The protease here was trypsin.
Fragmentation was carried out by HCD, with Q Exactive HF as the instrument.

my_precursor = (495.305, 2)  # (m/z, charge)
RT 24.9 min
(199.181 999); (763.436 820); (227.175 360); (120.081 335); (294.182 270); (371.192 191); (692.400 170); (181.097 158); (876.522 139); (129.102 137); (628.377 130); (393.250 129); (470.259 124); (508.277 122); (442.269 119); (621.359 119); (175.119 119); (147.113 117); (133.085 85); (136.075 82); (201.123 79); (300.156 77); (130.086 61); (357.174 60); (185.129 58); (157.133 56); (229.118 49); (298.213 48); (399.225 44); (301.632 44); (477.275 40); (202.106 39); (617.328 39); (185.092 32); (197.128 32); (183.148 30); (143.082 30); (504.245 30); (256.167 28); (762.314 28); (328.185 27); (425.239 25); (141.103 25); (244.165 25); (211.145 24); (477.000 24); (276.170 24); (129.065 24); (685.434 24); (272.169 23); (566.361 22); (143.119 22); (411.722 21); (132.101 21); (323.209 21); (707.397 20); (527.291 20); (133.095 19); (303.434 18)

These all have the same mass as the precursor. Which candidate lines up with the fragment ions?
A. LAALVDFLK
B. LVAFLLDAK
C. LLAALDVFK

LLAALDVFK (C). Series b and y, matched ions: 5 for A, 2 for B and 10 for C.

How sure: 99%
Fragment annotation:
- 147.113: y1+
- 294.182: y2+
- 393.250: y3+
- 508.277: y4+
- 621.359: y5+
- 692.400: y6+
- 763.436: y7+
- 876.522: y8+
- 227.175: b2+
- 298.213: b3+
- 129.102: y1-H2O+
- 130.086: y1-NH3+
- 276.170: y2-H2O+
- 199.181: a2+
- 143.082: internal-AA
- 157.133: internal-LA-CO
- 185.129: internal-LA
- 201.123: internal-LD-CO
- 229.118: internal-LD
- 256.167: internal-LAA
- 300.156: internal-ALD
- 328.185: internal-LDV
- 371.192: internal-AALD
- 399.225: internal-ALDV
- 120.081: F immonium